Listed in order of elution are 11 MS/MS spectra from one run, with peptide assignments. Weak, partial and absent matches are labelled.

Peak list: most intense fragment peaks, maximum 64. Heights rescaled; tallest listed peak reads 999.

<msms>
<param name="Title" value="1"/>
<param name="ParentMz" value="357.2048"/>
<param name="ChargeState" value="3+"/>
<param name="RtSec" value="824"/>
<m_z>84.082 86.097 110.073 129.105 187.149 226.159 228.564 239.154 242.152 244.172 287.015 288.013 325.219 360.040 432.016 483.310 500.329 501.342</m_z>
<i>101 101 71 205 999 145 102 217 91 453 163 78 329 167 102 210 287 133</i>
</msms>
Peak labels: -
Proposed peptide: no reliable match
Measured neutral mass: 1068.593 Da

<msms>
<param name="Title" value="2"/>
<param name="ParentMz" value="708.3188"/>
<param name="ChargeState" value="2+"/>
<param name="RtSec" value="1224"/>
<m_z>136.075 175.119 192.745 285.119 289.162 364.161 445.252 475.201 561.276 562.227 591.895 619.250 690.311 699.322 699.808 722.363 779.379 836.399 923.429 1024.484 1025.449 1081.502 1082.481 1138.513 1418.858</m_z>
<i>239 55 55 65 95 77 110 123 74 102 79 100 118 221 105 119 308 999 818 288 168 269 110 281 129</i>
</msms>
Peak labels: -
Proposed peptide: unassigned
Measured neutral mass: 1414.623 Da

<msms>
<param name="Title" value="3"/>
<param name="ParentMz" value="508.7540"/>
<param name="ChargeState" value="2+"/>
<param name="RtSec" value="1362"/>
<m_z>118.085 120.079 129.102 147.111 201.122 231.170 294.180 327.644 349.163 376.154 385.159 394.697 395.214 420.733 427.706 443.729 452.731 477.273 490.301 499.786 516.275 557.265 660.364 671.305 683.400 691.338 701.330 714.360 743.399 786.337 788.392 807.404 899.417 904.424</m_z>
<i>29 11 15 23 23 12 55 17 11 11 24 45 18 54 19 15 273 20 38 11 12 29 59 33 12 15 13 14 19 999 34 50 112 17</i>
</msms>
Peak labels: 691.338 -> y6+, 788.392 -> y7+, 394.697 -> y7++, 201.122 -> a2+
Proposed peptide: DLPDSVNTR
Posterior probability: 45%
Next best: something else (55%)
Measured neutral mass: 1015.493 Da

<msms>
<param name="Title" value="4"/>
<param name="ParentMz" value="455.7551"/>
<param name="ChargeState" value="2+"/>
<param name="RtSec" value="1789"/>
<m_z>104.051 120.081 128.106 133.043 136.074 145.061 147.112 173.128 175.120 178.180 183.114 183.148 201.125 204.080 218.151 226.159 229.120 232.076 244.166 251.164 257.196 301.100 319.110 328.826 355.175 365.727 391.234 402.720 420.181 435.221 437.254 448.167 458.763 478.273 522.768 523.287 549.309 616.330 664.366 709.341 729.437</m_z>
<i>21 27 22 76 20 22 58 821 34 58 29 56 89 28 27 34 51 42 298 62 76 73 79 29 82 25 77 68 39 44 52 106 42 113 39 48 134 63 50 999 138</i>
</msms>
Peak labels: -
Proposed peptide: no reliable match
Measured neutral mass: 909.496 Da

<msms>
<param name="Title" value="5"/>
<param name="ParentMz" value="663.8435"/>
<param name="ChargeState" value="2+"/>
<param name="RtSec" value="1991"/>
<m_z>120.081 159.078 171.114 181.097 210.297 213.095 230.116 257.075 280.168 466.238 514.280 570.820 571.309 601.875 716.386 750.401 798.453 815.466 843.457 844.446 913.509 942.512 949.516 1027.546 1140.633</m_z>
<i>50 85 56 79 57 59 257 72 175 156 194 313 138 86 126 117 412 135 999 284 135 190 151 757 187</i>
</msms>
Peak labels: 843.457 -> y7+, 942.512 -> y8+, 1140.633 -> y10+, 570.820 -> y10++, 466.238 -> b5-H2O+, 159.078 -> a2+
Proposed peptide: GEPTVPEEEVIK
Posterior probability: 65%
Next best: something else (35%)
Measured neutral mass: 1325.672 Da

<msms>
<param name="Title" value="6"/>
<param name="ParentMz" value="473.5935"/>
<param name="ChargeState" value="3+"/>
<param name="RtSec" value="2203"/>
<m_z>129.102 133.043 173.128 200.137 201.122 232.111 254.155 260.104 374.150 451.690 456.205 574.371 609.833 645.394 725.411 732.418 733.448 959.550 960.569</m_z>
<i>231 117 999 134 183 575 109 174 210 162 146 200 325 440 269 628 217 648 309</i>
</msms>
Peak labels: 645.394 -> y6+, 732.418 -> y7+, 959.550 -> y9+, 609.833 -> y11++, 201.122 -> b2+, 129.102 -> y1-H2O+, 173.128 -> a2+, 232.111 -> internal C(+57.02)V-CO, 260.104 -> internal C(+57.02)V, 374.150 -> internal C(+57.02)VN, 133.043 -> imm(C(cam))
Proposed peptide: SLC(+57.02)VNLSAADIKK
Posterior probability: 90%
Monoisotopic mass: 1417.7599 Da
Mass error: -0.9 ppm
Explained intensity: 75%
Measured neutral mass: 1417.759 Da

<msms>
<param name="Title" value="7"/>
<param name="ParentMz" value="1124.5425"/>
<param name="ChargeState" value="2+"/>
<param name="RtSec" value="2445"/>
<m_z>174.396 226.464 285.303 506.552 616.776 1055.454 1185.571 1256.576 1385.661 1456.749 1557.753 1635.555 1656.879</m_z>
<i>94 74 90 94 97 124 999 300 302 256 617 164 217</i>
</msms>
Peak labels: 1185.571 -> y11+, 1385.661 -> y13+, 1557.753 -> y15+
Proposed peptide: TAAQGYVTAEAPPVASYSSSYK
Posterior probability: 60%
Next best: something else (40%)
Measured neutral mass: 2247.070 Da

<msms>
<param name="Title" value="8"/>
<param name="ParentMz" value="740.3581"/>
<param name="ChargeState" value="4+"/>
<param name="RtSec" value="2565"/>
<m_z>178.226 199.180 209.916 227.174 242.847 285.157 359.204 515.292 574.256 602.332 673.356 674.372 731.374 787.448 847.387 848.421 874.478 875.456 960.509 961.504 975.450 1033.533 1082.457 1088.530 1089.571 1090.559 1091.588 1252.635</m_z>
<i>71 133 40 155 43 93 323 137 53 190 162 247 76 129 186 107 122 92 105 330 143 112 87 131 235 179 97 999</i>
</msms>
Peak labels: -
Proposed peptide: none found
Measured neutral mass: 2957.403 Da

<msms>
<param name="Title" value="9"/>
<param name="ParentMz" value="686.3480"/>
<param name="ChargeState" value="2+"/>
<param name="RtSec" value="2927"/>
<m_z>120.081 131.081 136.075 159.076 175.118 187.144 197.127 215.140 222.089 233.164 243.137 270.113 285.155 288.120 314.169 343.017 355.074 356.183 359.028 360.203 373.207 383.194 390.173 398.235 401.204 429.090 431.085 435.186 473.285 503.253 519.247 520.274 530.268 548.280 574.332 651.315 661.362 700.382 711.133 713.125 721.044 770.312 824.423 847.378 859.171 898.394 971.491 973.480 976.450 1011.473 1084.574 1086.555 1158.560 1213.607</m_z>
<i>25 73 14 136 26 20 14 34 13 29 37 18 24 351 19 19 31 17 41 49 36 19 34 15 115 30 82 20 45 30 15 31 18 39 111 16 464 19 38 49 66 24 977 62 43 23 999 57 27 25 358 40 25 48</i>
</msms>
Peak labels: -
Proposed peptide: unassigned
Measured neutral mass: 1370.681 Da

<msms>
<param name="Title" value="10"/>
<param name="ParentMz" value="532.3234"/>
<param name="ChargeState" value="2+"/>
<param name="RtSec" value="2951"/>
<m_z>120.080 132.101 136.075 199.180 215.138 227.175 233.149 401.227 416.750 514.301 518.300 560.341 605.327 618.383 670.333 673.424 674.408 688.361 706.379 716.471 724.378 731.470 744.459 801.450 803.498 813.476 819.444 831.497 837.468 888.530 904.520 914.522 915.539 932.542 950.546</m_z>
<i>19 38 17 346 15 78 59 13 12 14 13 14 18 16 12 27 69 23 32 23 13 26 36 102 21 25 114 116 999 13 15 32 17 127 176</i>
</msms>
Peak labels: 674.408 -> y5+, 837.468 -> y6+, 950.546 -> y7+, 227.175 -> b2+, 518.300 -> b4+, 605.327 -> b5+, 819.444 -> y6-H2O+, 932.542 -> y7-H2O+, 199.180 -> a2+, 136.075 -> imm(Y)
Proposed peptide: LLYQSRKR
Posterior probability: 60%
Next best: something else (40%)
Measured neutral mass: 1062.632 Da

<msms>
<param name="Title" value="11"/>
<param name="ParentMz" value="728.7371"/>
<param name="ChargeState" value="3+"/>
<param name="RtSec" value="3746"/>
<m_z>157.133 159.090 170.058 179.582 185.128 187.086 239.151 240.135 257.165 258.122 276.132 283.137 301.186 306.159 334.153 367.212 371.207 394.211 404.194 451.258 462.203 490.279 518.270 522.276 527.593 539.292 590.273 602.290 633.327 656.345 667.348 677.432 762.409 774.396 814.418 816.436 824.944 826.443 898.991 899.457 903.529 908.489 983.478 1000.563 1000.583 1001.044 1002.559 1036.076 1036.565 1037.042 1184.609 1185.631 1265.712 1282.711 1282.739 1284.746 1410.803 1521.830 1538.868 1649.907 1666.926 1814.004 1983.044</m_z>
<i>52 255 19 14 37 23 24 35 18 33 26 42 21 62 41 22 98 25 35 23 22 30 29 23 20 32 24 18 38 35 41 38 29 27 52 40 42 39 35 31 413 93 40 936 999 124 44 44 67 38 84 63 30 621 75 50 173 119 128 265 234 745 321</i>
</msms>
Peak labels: -
Proposed peptide: unknown
Measured neutral mass: 2183.189 Da

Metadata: The sample comes from Drosophila melanogaster. Sample details: strain: S2 cells; material: nuclear extract; extract: immunoprecipitation eluate. Enzyme used for proteolysis: trypsin. Tandem mass spectra were obtained on Orbitrap Fusion Lumos.